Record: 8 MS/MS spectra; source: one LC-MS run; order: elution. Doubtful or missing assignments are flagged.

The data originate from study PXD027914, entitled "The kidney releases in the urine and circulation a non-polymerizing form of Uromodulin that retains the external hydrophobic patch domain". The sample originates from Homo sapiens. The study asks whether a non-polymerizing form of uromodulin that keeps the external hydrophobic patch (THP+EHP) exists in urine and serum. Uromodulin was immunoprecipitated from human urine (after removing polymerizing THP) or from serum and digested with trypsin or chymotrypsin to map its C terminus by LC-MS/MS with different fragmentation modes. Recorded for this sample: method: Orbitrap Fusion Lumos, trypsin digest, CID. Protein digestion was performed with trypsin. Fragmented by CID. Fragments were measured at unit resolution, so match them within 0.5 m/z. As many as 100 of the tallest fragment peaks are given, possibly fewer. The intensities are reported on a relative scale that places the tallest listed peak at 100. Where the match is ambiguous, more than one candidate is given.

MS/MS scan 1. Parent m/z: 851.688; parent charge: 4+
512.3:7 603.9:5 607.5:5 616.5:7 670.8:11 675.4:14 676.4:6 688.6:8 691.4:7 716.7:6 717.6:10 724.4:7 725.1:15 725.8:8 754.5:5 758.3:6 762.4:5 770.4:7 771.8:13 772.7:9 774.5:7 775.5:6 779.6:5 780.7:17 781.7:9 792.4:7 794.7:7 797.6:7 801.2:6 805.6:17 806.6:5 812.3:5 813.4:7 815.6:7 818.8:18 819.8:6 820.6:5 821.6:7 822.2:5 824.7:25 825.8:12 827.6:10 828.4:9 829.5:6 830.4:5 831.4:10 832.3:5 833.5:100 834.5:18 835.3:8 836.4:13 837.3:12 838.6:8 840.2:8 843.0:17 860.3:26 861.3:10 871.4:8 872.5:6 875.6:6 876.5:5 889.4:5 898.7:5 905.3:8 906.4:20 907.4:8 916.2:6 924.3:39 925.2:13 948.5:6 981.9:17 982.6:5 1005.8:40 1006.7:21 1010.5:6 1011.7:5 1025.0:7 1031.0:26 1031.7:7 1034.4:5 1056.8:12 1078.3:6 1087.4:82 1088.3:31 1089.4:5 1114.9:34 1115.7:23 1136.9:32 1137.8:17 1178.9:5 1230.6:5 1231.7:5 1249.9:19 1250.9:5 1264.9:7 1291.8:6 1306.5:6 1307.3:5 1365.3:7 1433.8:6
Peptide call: ANKFTETNPQVYYQASLRPYGVTVYHSLR with an M+1 precursor (95%)
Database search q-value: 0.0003
From protein: Low-density lipoprotein receptor-related protein 2 (LRP2, P98164)
Peak identities: 833.5 y(21)+++ | 1087.4 y(18)++ | 1005.8 y(17)++ | 924.3 y(16)++ | 1136.9 y(19)++ | 860.3 y(15)++ | 824.7 y(14)++ | 906.4 b(8) | 981.9 y(25)+++ | 843.0 b(14)++ | 675.4 y(5) | 1056.8 b(18)++ | 670.8 y(17)+++ | 907.4 b(8) 13C | 792.4 b(7) | 691.4 b(6) | 512.3 y(4) | 1291.8 y(11) | 875.6 y(7) | 676.4 y(5) 13C | 1230.6 b(11) | 1231.7 b(11) 13C

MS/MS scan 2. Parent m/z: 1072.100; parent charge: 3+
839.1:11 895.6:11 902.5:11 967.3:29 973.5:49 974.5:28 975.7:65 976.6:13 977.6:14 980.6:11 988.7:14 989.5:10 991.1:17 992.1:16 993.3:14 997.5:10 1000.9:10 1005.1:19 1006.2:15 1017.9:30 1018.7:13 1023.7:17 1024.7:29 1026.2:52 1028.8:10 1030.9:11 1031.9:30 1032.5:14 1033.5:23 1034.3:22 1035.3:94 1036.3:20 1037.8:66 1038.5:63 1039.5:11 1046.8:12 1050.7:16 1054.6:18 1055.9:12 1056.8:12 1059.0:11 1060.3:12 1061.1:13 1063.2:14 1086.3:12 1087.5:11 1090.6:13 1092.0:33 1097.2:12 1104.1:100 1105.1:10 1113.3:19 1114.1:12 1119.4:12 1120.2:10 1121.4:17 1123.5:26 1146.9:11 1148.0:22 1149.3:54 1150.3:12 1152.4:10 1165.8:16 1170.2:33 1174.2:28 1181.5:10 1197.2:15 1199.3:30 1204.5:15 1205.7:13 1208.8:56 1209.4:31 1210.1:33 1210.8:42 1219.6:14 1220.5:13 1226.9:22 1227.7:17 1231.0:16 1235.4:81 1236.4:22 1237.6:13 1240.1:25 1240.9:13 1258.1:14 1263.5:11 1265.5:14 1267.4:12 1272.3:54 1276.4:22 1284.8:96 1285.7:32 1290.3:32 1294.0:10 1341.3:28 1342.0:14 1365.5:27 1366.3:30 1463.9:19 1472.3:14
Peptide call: DSSDEIN[Deamidated]C[Carbamidomethyl]TEIC[Carbamidomethyl]LHNEFSC[Carbamidomethyl]GNGEC[Carbamidomethyl]IPR (60%)
Peak identities: 1284.8 y(21)++ | 975.7 y(16)++ | 1149.3 y(10) | 1341.3 y(22)++ | 1033.5 b(17)++ | 1265.5 b(11) | 1472.3 b(25)++ | 1150.3 y(10) 13C | 902.5 y(8) | 895.6 y(15)++ or b(15)++ | 1152.4 b(10)

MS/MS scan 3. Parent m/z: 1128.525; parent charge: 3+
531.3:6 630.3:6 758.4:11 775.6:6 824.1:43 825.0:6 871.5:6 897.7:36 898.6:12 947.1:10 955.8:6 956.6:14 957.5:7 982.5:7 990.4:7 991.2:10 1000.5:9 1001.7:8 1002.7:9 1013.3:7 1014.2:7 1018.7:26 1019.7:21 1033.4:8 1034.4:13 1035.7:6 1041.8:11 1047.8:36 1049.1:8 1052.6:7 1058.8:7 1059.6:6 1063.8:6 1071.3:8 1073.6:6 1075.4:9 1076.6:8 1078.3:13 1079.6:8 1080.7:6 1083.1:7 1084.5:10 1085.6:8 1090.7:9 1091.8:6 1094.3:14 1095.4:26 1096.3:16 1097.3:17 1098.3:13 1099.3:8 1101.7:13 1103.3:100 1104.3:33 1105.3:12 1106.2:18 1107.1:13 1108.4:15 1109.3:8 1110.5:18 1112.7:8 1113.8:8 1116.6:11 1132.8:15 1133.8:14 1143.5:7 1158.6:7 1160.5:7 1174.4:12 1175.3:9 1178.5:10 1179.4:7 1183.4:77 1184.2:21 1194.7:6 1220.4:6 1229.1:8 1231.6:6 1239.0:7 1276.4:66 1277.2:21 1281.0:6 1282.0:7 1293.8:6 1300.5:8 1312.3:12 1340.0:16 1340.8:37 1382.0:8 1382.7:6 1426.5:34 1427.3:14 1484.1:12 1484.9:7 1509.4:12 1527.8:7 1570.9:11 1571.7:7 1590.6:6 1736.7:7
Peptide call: LESSDGDGAWC[Carbamidomethyl]PAGSVFPKEEEYLQVDLQR with an M+1 precursor (98%)
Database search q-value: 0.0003
From protein: Epithelial discoidin domain-containing receptor 1 (DDR1, Q08345)
Peak identities: 1103.3 y(19)++ | 1183.4 y(20)++ | 1276.4 y(21)++ | 824.1 y(13)++ | 897.7 y(14)++ | 1047.8 y(28)+++ | 1426.5 y(25)++ or b(26)++ | 1110.5 b(21)++ | 1340.0 y(23)++ | 1101.7 b(21)-H2O++ | 1034.4 y(8) | 1484.1 b(27)++ or y(26)++ | 1570.9 y(28)++ | 758.4 y(6) | 1178.5 b(11) | 947.1 y(15)++ | 1090.7 y(29)+++ | 1000.5 b(10)-H2O | 1179.4 b(11) 13C | 1160.5 b(11)-H2O | 1736.7 b(17) | 531.3 y(4) | 775.6 y(12)++ | 871.5 y(7) | 630.3 y(5)

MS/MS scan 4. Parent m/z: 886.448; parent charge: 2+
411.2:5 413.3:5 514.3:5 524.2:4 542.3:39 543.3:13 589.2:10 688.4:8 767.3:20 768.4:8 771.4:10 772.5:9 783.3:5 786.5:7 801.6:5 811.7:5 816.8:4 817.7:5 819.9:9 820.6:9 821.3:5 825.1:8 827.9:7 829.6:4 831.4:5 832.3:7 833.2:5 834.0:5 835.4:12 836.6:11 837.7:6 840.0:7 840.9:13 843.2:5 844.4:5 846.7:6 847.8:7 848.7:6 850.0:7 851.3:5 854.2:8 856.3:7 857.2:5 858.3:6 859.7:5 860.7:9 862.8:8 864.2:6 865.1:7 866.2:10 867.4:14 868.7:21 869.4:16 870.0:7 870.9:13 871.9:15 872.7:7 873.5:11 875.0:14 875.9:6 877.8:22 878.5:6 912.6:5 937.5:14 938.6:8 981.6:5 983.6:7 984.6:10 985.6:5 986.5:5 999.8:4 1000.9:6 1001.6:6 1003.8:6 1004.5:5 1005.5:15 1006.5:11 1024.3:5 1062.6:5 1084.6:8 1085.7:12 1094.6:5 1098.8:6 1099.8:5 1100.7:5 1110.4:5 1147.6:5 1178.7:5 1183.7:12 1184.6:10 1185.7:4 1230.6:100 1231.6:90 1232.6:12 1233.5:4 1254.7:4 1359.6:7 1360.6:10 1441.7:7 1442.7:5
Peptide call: GLELEPGAGLFVAQAGGAD (75%)
Peak identities: 1230.6 y(14) | 1231.6 y(14) 13C | 542.3 b(5) | 767.3 b(8) | 1005.5 y(11) | 937.5 b(10) | 543.3 b(5) 13C | 835.4 y(9) | 1183.7 b(12) | 1006.5 y(11) 13C | 1184.6 b(12) 13C | 589.2 y(7) | 768.4 b(8) 13C | 938.6 b(10) 13C | 1084.6 b(11) | 688.4 y(8) | 1359.6 y(15) | 514.3 a(5) | 413.3 b(4) | 1254.7 b(13) | 524.2 b(5)-H2O

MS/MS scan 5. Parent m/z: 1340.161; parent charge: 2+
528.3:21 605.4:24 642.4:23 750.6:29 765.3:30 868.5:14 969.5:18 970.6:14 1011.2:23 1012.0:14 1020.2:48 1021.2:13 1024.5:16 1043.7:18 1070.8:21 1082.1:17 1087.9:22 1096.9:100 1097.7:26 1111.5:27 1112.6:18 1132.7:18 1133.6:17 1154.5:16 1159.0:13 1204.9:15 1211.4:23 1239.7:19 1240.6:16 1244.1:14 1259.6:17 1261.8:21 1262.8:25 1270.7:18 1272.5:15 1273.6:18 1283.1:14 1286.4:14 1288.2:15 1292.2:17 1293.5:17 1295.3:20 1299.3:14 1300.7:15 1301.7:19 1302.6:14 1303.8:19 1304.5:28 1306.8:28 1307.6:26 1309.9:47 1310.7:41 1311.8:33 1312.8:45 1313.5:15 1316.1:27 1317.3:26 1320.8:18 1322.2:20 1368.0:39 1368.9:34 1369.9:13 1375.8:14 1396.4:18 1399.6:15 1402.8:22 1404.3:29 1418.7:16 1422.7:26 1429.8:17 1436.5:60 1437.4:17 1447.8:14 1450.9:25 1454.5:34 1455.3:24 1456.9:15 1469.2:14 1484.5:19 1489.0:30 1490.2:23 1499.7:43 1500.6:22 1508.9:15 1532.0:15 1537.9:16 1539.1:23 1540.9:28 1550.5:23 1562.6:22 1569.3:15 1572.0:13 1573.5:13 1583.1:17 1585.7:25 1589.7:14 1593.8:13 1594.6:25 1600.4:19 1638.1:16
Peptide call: AQATDPDSGPNSYIEYTLLNPLGNK with an M+1 precursor (55%)
Peak identities: 1096.9 y(20)++ | 1304.5 b(13) | 642.4 y(6) | 1261.8 y(11) | 528.3 y(5) | 1132.7 y(10) | 969.5 y(9) | 1537.9 y(13) | 1399.6 b(14)-H2O | 868.5 y(8) | 970.6 y(9) 13C

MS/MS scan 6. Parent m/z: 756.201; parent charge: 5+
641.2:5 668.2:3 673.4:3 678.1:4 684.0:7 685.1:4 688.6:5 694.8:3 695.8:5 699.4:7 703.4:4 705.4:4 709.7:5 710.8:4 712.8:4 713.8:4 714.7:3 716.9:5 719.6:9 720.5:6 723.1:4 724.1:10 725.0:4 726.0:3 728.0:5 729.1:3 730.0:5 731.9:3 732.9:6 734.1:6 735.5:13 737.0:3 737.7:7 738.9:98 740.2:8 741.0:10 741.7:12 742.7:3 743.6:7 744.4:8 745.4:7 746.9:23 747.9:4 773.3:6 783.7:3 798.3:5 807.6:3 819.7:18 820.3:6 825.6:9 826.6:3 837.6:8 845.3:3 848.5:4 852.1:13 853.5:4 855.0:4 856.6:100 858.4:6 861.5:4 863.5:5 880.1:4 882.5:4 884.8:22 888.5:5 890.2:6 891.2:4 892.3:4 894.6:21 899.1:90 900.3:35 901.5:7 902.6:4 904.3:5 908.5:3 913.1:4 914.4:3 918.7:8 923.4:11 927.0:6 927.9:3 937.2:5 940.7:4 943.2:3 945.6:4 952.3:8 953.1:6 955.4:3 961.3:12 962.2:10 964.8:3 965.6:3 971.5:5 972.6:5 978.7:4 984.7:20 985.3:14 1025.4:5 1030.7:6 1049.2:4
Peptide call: SPGLFSVHPSTGVITTVSHYLDREVVDKYSLIMK with an M+1 precursor (45%)
Peak identities: 884.8 b(18)++ | 984.7 y(26)+++ | 923.4 y(24)+++ | 741.0 b(15)++ or y(12)++ | 825.6 b(8) | 882.5 y(7) | 826.6 b(8) 13C

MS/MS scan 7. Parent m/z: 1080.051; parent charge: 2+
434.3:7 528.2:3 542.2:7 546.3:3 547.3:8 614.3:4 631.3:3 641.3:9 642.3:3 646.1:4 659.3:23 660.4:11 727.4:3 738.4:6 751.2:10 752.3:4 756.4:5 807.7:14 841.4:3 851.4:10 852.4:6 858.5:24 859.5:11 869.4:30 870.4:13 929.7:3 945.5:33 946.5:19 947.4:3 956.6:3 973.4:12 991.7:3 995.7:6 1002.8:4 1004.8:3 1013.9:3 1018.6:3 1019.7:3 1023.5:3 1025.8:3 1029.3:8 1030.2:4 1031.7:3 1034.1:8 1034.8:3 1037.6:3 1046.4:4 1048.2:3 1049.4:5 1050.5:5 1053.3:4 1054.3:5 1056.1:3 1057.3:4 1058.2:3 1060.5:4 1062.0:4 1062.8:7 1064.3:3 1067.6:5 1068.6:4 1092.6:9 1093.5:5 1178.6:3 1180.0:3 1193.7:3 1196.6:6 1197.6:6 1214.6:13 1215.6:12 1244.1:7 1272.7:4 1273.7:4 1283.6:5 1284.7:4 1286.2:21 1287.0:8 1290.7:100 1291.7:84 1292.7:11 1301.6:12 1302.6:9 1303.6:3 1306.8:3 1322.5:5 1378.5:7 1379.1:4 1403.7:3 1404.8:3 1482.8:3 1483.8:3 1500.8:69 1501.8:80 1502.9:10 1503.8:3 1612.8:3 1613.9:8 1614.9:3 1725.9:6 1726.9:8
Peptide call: N[Deamidated]VSEDLPLPTFSPTLLGDSR (85%)
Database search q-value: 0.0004
From protein: Cholesteryl ester transfer protein (CETP, P11597)
Peak identities: 1290.7 y(12) | 1291.7 y(12) 13C | 1501.8 y(14) 13C | 1500.8 y(14) | 945.5 y(9) | 869.4 b(8) | 858.5 y(8) | 659.3 b(6) | 946.5 y(9) 13C | 807.7 y(15)++ | 1214.6 b(11) | 870.4 b(8) 13C | 973.4 y(18)++ | 1301.6 b(12) | 1215.6 b(11) 13C | 859.5 y(8) 13C | 660.4 y(6) | 851.4 b(8)-H2O | 751.2 y(14)++ | 641.3 b(6)-H2O | 1302.6 b(12) 13C | 1092.6 y(10) | 1613.9 y(15) | 547.3 y(5) | 434.3 y(4) | 1196.6 b(11)-H2O | 738.4 b(7)-H2O | 1725.9 b(16) | 1093.5 y(10) 13C | 1283.6 b(12)-H2O | 756.4 b(7) | 1067.6 b(10) | 1272.7 y(12)-H2O | 546.3 b(5) | 1403.7 y(13) | 1612.8 b(15) | 631.3 a(6) | 1483.8 y(14)-NH3 | 1614.9 y(15) 13C | 528.2 b(5)-H2O | 1404.8 y(13) 13C | 1193.7 y(11)

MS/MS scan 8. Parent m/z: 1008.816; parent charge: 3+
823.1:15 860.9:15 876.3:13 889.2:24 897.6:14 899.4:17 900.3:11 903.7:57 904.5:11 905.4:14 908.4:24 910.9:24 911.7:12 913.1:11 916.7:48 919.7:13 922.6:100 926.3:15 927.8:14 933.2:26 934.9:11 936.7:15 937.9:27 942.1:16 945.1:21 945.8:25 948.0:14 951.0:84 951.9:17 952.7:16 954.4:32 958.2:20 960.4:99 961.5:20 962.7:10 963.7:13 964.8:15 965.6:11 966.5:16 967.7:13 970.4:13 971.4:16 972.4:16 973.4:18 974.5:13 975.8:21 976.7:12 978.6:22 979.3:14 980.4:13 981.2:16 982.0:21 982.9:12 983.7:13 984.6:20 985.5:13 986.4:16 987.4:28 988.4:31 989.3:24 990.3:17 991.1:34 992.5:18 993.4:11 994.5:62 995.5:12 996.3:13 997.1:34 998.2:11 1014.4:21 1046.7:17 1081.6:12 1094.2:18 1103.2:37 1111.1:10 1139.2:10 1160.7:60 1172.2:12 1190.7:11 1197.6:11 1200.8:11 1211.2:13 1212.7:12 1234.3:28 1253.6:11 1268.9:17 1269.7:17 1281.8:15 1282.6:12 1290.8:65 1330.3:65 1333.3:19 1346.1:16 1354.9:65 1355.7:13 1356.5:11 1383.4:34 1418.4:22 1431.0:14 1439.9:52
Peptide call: [Carbamyl]-GAGHPC[Carbamidomethyl]YLDKPEEWHTGLLDFLQGLQ (80%)
Peak identities: 922.6 b(24)+++ | 960.4 b(25)+++ | 1330.3 y(22)++ | 1354.9 b(23)++ | 1290.8 b(22)++ | 1160.7 b(20)++ | 903.7 b(23)+++ | 1439.9 b(25)++ | 1103.2 b(19)++ | 1383.4 b(24)++ | 1234.3 b(21)++ | 910.9 b(15)++ | 1014.4 b(9) | 899.4 b(8) | 1046.7 y(9) or b(18)++ | 942.1 y(16)++ | 1281.8 y(21)++ or b(22)-H2O++ | 900.3 b(8) 13C